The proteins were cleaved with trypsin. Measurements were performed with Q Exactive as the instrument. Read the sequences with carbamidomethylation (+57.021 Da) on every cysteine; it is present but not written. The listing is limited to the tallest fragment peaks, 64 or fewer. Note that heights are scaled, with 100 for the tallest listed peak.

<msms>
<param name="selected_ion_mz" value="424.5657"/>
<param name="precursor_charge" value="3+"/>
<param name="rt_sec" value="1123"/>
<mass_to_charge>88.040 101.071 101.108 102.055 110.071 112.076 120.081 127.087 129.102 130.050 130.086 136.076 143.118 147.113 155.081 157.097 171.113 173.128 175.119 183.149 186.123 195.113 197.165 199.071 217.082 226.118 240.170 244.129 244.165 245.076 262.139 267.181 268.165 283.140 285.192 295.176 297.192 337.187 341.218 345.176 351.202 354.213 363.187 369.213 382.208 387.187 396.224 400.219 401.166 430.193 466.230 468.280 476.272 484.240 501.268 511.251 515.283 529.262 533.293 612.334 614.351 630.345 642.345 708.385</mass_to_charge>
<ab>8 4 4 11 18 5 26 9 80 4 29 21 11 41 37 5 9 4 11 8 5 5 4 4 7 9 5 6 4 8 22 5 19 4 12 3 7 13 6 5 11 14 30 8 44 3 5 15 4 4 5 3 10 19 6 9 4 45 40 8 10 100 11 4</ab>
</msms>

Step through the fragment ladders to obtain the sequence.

The precursor at m/z 424.5657 with charge 3+ has a neutral mass of 1270.675 Da.

y series, read from the C-terminus, starting from water plus a proton (19.018):
y1 147.113: +128.095 = K
y2 262.139: +115.026 = D
y3 363.187: +101.048 = T
y4 476.272: +113.085 = L/I
y5 533.293: +57.021 = G
y6 630.345: +97.052 = P
Remaining mass between the last y ion and MH+: 641.34 = an open gap

In the b series, reading runs from the N-terminus and begins at a proton (1.007):
b2 186.123: +185.116 = a mass that would fit G + K
b3 285.192: +99.069 = V
b4 400.219: +115.027 = tentatively D
b5 529.262: +129.043 = E
b6 642.345: +113.083 = L/I

Together the steps give [185.116 Da]V[115.027 Da]ELPGLTDK, with each open stretch written as its mass. I and L are not distinguished.

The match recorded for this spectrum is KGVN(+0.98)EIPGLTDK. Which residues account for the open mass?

185.116: KG, 185.116 by calculation
115.027: N(+0.98), 115.027 by calculation
Total: 1270.677 Da calculated, 1270.675 Da from the precursor.

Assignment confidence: 0.99
Explained peaks: 88.04 (Imm-D) | 101.11 (a1) | 102.06 (Imm-E) | 127.09 (internal-PG-CO) | 129.10 (y1-H2O) | 130.09 (y1-NH3) | 143.12 (internal-GL-CO) | 147.11 (y1) | 155.08 (internal-PG) | 157.10 (internal-GV) | 171.11 (internal-GL) | 186.12 (b2) | 199.07 (internal-TD-H2O) | 217.08 (internal-TD) | 244.13 (y2-H2O) | 245.08 (internal-N(+0.98)E) | 262.14 (y2) | 267.18 (b3-H2O) | 268.17 (b3-NH3) | 285.19 (b3) | 345.18 (y3-H2O) | 363.19 (y3) | 369.21 (internal-PGLT) | 382.21 (b4-H2O) | 387.19 (internal-GLTD) | 400.22 (b4) | 401.17 (internal-GVN(+0.98)E) | 476.27 (y4) | 484.24 (internal-PGLTD) | 501.27 (a5) | 511.25 (b5-H2O) | 515.28 (y5-H2O) | 529.26 (b5) | 533.29 (y5) | 612.33 (y6-H2O) | 614.35 (a6) | 630.35 (y6) | 642.35 (b6)